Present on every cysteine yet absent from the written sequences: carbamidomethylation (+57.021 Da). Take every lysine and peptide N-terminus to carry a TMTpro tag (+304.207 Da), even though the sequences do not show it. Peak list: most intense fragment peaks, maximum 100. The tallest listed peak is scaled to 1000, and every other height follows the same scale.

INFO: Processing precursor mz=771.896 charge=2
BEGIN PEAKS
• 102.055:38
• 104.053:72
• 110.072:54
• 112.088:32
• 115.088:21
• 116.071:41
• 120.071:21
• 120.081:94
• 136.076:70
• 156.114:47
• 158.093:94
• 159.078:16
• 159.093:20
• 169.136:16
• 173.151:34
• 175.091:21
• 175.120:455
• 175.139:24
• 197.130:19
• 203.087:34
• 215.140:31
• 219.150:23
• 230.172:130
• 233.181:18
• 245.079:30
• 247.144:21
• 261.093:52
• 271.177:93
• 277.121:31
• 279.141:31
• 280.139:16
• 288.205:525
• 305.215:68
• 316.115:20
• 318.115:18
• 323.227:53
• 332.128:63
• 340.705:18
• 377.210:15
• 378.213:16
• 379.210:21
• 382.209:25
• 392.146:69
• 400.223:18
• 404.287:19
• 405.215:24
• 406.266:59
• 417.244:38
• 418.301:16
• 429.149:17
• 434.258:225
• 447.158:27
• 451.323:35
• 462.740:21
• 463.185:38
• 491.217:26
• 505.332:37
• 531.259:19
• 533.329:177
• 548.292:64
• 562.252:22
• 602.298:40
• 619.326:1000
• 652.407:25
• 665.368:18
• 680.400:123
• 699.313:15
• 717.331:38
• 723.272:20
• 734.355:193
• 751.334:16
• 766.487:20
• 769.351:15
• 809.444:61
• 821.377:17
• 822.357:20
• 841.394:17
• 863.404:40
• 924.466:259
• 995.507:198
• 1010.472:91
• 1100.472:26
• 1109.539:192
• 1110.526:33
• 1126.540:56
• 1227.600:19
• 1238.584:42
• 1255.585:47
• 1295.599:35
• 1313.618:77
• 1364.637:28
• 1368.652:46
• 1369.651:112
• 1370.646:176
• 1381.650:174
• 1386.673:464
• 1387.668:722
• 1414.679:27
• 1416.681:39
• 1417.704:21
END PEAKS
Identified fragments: y1 175.12; y2 288.21; y3 417.24; y4 548.29; y5 619.33; y6 734.36; y7 863.40; y8 1010.47; y9 1109.54; b1 434.26; b2 533.33; b3 680.40; b4 809.44; b5 924.47; b6 995.51; b7 1126.54; b8 1255.59; b9 1368.65; y1-NH3 158.09; y2-NH3 271.18; y3-NH3 400.22; y4-NH3 531.26; y5-NH3 602.30; y6-NH3 717.33; a1 406.27; a2 505.33; a3 652.41; a8 1227.60; internal AM-CO 175.09; internal AM 203.09; internal VF-CO 219.15; internal ED 245.08; internal VF 247.14; internal ME 261.09; internal FE 277.12; internal EDA 316.12; internal DAM 318.12; internal AME 332.13; internal FED 392.15; internal EDAM 447.16; internal FEDA 463.19; internal VFED 491.22; immonium E 102.06; immonium M 104.05; immonium R-NH3 112.09; immonium F 120.08; cleaved tag 305.22
Best candidate: EVFEDAMEIR
Conf.: 99%
Matched intensity: 62% | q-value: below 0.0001 | Protein: Nucleolin (Ncl, P09405) | Residues: 413-422 | Precursor neutral mass: 1541.777 Da

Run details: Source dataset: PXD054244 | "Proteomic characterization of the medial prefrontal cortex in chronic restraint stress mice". Source organism: Mus musculus. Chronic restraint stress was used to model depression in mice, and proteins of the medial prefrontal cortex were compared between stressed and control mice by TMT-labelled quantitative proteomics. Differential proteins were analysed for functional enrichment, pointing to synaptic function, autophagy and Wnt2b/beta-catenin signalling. The sample: material: medial prefrontal cortex. Proteins were cut into peptides with trypsin. Mass spectrometer used: Orbitrap Fusion Lumos.